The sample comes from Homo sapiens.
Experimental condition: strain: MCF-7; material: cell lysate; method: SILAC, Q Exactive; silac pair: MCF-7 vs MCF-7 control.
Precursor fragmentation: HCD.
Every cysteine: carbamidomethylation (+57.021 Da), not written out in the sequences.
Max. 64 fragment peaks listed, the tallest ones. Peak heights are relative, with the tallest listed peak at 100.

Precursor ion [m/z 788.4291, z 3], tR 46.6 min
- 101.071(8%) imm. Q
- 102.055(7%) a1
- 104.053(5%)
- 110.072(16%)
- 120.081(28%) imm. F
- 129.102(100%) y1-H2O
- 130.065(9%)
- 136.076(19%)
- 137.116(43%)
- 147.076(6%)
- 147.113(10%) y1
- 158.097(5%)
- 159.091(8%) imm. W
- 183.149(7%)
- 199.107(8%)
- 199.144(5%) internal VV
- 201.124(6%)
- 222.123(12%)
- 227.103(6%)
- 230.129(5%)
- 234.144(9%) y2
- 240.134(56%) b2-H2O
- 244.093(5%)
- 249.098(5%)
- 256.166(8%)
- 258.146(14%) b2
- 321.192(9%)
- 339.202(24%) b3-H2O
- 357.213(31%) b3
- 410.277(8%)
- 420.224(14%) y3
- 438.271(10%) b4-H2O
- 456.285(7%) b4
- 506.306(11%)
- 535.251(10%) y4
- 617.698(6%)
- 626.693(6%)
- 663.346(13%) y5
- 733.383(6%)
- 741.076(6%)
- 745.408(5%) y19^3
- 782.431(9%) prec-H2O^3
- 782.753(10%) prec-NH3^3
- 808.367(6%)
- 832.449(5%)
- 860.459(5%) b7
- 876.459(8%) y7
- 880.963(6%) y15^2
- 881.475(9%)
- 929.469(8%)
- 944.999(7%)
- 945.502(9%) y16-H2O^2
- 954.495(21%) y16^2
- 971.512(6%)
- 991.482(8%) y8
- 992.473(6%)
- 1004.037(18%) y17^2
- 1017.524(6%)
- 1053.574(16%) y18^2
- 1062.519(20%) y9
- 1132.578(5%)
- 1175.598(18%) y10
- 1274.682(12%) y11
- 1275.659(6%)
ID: EKVVFEQTKVIADNVKDWSK
Posterior probability: 0.99
Other possibilities: none close
Modified residues: none; Chemical formula: C107H171N27O33; Monoisotopic mass: 2362.2533 Da; Precursor error: +5.2 ppm; Bonds covered: 16 of 19; Protein match: Triosephosphate isomerase (TPI1, P60174); Protein positions: 141-160; Organism: Homo sapiens; Measured neutral mass: 2362.265 Da; Order not fixed by the main ion series: E6-Q7, T8-K9, N14-V15